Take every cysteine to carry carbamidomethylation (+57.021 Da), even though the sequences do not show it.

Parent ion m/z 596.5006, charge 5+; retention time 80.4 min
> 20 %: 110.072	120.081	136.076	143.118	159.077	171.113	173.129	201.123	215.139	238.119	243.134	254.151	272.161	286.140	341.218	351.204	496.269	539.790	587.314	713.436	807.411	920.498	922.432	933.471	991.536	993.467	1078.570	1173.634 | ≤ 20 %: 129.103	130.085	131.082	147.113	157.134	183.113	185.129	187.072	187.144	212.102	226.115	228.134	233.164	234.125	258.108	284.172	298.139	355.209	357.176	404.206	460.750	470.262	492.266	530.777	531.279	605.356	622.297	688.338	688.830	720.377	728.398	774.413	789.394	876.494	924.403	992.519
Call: unidentified
Neutral mass: 2977.467 Da

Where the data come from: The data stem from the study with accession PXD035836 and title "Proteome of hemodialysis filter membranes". In terms of species, the sample is from Homo sapiens. Sample details: material: hemodialysis membrane eluate; clinical group: end stage renal disease; treatment: hemodialysis; extract: chaotropic buffer elution; time: day 9; method: Orbitrap Exploris 480 with FAIMS. The protein sample was treated with trypsin for digestion. Fragmentation = HCD.